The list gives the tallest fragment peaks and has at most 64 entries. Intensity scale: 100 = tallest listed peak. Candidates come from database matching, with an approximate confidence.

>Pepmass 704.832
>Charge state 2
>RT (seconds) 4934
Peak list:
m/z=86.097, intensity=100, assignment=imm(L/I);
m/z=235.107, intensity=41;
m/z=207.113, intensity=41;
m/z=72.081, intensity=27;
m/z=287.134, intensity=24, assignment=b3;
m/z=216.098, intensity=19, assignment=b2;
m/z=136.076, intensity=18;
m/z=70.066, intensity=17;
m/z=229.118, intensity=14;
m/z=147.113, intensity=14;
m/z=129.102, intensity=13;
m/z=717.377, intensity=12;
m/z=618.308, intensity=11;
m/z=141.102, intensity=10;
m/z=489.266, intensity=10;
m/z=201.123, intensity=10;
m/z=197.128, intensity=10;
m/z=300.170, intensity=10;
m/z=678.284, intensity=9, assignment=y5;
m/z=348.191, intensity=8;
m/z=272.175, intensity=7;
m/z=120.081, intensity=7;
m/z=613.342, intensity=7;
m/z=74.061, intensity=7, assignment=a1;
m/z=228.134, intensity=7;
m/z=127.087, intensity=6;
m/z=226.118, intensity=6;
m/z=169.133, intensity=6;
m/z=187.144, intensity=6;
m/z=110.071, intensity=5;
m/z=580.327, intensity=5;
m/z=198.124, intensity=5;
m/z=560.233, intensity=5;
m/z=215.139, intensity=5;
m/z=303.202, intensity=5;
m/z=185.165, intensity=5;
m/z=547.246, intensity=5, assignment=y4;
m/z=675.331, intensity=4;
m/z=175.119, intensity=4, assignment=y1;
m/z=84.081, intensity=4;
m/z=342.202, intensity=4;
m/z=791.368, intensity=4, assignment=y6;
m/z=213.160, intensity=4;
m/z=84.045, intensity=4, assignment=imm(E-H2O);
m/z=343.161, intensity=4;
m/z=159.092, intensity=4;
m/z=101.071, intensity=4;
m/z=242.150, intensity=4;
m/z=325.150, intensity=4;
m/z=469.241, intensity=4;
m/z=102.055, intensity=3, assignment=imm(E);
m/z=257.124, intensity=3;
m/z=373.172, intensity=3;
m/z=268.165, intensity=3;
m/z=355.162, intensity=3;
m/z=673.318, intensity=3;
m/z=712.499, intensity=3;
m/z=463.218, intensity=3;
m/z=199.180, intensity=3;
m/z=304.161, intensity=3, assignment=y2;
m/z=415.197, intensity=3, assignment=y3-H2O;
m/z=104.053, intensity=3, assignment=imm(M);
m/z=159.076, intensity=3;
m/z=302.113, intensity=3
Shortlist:
  TNAMSLIMNEER, almost certain
PTMs: none; Molecular formula: C56H97N17O21S2; Theoretical neutral mass: 1407.6486 Da; Share of listed intensity explained: 31%; Backbone bonds with an ion: 7 of 11; Protein match: Fatty acid synthase subunit beta, fungi type (CNAG_02099, J9VVH4); Location: 1237-1248; Taxon: Cryptococcus neoformans; Neutral mass: 1407.649 Da
Likely also present: AYLDNLVEGEGVK (2+, m/z 703.86): y1 at 147.113; b2 at 235.107; y3 at 303.202; b3 at 348.191; b4 at 463.218; y5 at 489.266; y6 at 618.308; y7 at 717.377

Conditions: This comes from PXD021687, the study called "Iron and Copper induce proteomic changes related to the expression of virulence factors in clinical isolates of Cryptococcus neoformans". Sample organism: Cryptococcus neoformans VNI. Sample details: strain: clinical isolate 2807 (VNI); material: cytoplasmic protein extract of yeast cells; medium: minimal medium. Digestion was done with trypsin. The experiment used Q Exactive HF as its mass spectrometer.